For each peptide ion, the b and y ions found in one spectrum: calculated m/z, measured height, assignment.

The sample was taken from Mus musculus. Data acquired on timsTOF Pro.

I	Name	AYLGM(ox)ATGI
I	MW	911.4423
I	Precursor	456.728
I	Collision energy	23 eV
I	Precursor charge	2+
348.192 = 683 (b3)
361.208 = 960 (y4)
508.244 = 416 (y5)
552.249 = 257 (b5)
565.265 = 208 (y6)
623.286 = 871 (b6)
678.349 = 1000 (y7)
724.333 = 356 (b7)
781.355 = 456 (b8)
841.412 = 327 (y8)

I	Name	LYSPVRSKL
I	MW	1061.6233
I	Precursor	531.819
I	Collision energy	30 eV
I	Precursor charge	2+
347.229 = 71 (y3)
364.187 = 87 (b3)
503.330 = 88 (y4)
602.398 = 90 (y5)
699.451 = 484 (y6)
716.409 = 54 (b6)
786.483 = 1000 (y7)
803.441 = 65 (b7)
931.536 = 24 (b8)
949.547 = 102 (y8)

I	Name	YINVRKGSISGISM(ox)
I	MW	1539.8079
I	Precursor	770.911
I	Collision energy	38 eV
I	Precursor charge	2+
391.198 = 435 (b3)
423.191 = 565 (y4)
510.223 = 313 (y5)
646.367 = 649 (b5)
710.339 = 198 (y7)
774.462 = 1000 (b6)
895.455 = 359 (y9)
1031.600 = 427 (b9)
1051.556 = 237 (y10)

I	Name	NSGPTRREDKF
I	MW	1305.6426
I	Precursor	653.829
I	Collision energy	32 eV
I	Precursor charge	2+
409.208 = 727 (y3)
457.204 = 818 (b5)
538.251 = 879 (y4)
613.305 = 682 (b6)
694.352 = 833 (y5)
769.406 = 1000 (b7)
898.449 = 667 (b8)
1013.476 = 576 (b9)
1048.553 = 364 (y8)

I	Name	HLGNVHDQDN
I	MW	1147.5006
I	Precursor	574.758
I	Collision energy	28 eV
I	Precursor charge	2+
376.146 = 505 (y3)
422.215 = 535 (b4)
491.173 = 594 (y4)
521.283 = 881 (b5)
628.232 = 485 (y5)
658.342 = 594 (b6)
773.369 = 822 (b7)
898.365 = 1000 (y8)
901.427 = 396 (b8)
1011.449 = 366 (y9)

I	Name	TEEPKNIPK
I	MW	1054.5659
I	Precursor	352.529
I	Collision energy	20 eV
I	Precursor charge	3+
348.724 = 567 (y6^2+)
357.250 = 500 (y3)
360.140 = 433 (b3)
413.245 = 836 (y7^2+)
471.293 = 470 (y4)
477.766 = 1000 (y8^2+)
599.388 = 448 (y5)
696.440 = 440 (y6)
699.331 = 328 (b6)
812.415 = 381 (b7)
825.483 = 269 (y7)

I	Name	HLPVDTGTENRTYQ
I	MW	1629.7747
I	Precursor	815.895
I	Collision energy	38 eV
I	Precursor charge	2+
447.271 = 210 (b4)
562.298 = 161 (b5)
567.289 = 677 (y4)
663.346 = 339 (b6)
681.331 = 1000 (y5)
950.458 = 532 (b9)
968.443 = 597 (y8)
1064.501 = 613 (b10)
1069.491 = 936 (y9)

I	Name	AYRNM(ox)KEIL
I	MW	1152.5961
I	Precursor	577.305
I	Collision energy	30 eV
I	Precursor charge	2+
505.252 = 537 (b4)
649.359 = 95 (y5)
652.287 = 516 (b5)
763.402 = 1000 (y6)
780.382 = 400 (b6)
909.425 = 579 (b7)
919.503 = 442 (y7)

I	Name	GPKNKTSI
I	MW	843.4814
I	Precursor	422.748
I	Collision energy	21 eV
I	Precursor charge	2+
397.219 = 961 (b4)
448.277 = 744 (y4)
525.314 = 692 (b5)
562.320 = 474 (y5)
626.362 = 1000 (b6)
690.414 = 333 (y6)
713.394 = 359 (b7)

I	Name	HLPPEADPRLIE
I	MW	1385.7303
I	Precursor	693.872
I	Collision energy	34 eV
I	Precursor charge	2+
574.298 = 562 (b5)
627.382 = 1000 (y5)
760.362 = 658 (b7)
813.446 = 184 (y7)
942.489 = 500 (y8)
1039.542 = 298 (y9)

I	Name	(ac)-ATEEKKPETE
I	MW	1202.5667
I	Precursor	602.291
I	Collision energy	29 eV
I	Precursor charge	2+
344.145 = 174 (b3)
473.188 = 270 (b4)
475.203 = 567 (y4)
603.298 = 1000 (y5)
729.378 = 399 (b6)
731.393 = 264 (y6)
860.436 = 371 (y7)
955.473 = 236 (b8)
989.479 = 264 (y8)

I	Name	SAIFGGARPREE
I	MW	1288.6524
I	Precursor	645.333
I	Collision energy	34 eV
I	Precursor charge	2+
419.229 = 954 (b4)
433.204 = 1000 (y3)
530.257 = 310 (y4)
604.309 = 494 (b7)
757.395 = 782 (y6)
871.438 = 437 (y8)
1018.506 = 575 (y9)